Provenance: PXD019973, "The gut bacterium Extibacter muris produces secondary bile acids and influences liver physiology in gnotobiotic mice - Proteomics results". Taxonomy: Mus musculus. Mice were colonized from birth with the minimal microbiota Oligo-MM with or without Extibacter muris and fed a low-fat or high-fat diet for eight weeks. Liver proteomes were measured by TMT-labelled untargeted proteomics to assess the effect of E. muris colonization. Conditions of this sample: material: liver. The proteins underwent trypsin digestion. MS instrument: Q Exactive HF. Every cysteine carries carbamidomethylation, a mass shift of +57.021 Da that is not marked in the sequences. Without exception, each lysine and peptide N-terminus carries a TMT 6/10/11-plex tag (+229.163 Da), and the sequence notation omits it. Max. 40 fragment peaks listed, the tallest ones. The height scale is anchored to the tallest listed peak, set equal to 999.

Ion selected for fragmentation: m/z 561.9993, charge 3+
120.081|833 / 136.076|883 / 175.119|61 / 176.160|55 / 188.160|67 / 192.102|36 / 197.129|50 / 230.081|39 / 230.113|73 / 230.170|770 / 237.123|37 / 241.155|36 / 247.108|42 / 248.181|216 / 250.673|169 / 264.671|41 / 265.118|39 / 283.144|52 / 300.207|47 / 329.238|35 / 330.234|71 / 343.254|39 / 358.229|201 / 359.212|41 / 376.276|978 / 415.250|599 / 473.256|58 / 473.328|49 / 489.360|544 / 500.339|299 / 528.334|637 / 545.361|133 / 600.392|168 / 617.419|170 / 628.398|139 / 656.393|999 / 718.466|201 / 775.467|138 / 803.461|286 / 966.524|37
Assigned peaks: y1+ +K at 376.276, y2+ +L at 489.360, y3+ +Q at 617.419, y4+ +T at 718.466, b1+ +Q at 358.229, b2+ +G at 415.250, b3+ +I at 528.334, b4+ +Q at 656.393, b5+ +F at 803.461, b6+ +Y at 966.524, y3-NH3+ at 600.392, a1+ at 330.234, a3+ at 500.339, a4+ at 628.398, a5+ at 775.467, int TQ at 230.113, int YT-CO at 237.123, int YT-H2O at 247.108, int YT at 265.118, immonium F at 120.081, immonium Y at 136.076, whole tag at 230.170
Top candidate: QGIQFYTQLK 99%
Modified residues: only the fixed ones | Precursor error: -0.0 ppm | Backbone bonds with an ion: 9 of 9 | Residues whose order the peaks leave open: none